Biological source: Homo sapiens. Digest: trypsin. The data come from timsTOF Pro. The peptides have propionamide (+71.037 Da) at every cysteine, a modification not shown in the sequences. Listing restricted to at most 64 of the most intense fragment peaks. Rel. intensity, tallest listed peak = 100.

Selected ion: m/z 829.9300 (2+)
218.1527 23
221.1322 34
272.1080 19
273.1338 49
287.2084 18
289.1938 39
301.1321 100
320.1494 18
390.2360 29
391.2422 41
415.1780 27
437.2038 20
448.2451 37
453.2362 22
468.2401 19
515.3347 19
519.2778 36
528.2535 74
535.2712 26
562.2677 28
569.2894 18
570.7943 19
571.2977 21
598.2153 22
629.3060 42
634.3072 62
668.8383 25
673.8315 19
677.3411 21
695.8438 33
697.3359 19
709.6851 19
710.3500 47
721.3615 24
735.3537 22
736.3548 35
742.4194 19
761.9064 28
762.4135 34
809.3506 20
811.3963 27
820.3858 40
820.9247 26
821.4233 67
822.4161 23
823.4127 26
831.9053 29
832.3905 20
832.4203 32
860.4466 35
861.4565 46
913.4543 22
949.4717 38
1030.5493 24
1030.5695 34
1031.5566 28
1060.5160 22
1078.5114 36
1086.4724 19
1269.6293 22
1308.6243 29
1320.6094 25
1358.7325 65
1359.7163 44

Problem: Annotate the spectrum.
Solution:
- 218.15: y2
- 390.24: y4
- 519.28: y5
- 860.45: y8
- 1030.55: y10
- 1358.73: y14
- 301.13: b2
- 415.18: b4
- 528.25: b5
- 629.31: b6
- 913.45: b9
- 535.27: b10++
- 570.79: b11++
- 1269.63: b12
- 721.36: b14++
- 273.13: a2
- 820.92: p-H2O++
- 821.42: p-NH3++
- 571.30: b11++ 13C
- 1031.56: y10 13C

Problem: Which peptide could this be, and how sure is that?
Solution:
* HYGGLTGLNK[Formyl]AETAAK	0.90

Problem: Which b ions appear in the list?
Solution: b2, b4, b5, b6, b9, b10, b11, b12 and b14.

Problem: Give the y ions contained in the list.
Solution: y2, y4, y5, y8, y10 and y14.